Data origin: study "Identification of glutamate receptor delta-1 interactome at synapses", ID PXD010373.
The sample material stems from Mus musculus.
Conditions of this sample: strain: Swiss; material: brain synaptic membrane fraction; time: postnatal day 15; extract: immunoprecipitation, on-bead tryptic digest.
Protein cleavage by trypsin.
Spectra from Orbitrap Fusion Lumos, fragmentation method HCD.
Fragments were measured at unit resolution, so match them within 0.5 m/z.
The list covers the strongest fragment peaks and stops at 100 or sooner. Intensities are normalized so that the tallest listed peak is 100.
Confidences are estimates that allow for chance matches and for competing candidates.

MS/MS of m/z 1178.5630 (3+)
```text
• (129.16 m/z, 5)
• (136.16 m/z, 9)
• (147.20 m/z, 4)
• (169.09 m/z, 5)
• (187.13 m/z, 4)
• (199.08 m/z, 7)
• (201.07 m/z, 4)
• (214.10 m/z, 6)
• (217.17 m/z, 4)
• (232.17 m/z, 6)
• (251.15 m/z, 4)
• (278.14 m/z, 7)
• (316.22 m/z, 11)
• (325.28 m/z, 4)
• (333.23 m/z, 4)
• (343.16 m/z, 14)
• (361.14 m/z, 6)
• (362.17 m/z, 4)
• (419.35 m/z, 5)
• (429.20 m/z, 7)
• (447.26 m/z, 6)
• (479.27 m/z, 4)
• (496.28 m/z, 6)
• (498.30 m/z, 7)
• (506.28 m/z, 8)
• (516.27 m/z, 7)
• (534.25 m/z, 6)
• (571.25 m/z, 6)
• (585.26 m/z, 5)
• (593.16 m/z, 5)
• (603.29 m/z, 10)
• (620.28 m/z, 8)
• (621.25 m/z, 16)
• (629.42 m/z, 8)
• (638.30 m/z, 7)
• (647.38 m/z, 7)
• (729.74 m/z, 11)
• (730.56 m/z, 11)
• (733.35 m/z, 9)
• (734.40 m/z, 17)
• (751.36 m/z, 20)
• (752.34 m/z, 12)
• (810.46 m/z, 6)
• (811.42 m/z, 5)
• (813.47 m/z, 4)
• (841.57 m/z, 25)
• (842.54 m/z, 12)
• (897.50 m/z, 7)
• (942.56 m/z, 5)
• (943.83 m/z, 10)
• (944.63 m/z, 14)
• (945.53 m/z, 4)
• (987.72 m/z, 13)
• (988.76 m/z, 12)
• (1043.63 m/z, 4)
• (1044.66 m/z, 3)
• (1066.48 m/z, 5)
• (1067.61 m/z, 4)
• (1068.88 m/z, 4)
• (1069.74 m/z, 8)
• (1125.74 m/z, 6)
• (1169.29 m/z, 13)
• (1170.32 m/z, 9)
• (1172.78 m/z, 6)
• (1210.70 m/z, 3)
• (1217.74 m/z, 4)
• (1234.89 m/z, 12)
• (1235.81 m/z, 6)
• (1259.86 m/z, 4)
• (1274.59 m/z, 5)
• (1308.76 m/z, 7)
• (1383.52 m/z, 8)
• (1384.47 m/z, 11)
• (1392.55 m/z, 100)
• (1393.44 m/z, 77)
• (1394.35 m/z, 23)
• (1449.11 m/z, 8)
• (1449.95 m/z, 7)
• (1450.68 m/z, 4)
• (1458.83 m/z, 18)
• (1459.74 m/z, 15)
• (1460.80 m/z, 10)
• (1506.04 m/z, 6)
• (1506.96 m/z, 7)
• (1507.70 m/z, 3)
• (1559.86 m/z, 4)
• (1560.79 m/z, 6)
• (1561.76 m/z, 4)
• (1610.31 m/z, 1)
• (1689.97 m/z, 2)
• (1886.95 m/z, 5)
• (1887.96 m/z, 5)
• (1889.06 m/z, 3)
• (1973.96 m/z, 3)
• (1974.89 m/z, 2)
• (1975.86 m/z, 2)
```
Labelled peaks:
* 1392.55 = y27²⁺
* 841.57 = y8
* 751.36 = b7
* 1458.83 = y15
* 734.40 = b7-NH3
* 621.25 = b6-NH3
* 1459.74 = y15 13C
* 343.16 = b4-H2O
* 987.72 = y20²⁺
* 1169.29 = y23²⁺
* 752.34 = b7 13C
* 842.54 = y8 13C
* 1234.89 = y24²⁺
* 943.83 = y19²⁺
* 136.16 = imm Y
* 733.35 = b7-H2O
* 506.28 = b5-H2O
* 1383.52 = y27-H2O²⁺
* 620.28 = b6-H2O
* 1449.11 = y28²⁺
* 638.30 = b6
* 361.14 = b4
* 1172.78 = parent-H2O³⁺
* 1506.04 = y29²⁺
* 232.17 = b3
* 1560.79 = b14
* 1125.74 = y22²⁺
* 214.10 = b3-H2O
* 1066.48 = b10
* 1274.59 = y13
* 129.16 = y1-H2O
* 1886.95 = y19
* 1887.96 = y19 13C
* 942.56 = y9
* 1043.63 = y10
* 333.23 = a4
* 147.20 = y1
* 1559.86 = y16
* 1067.61 = b10 13C
* 1217.74 = y12
* 1561.76 = b14 13C
* 1044.66 = y10 13C
* 1973.96 = y20
Best hit: SGSEYNLPAFMSLYSPTETPSGSSTTPSSGRPLK
Match probability: 0.99
Modifications: none
Mass error: +0.1 ppm
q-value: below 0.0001
Protein match: Protein bassoon (Bsn, O88737)
Measured neutral mass: 3532.667 Da
Stretches of unproven order: S1-S3, P8-F10, L13-Y14, P16-E18, P20-S21, P27-L33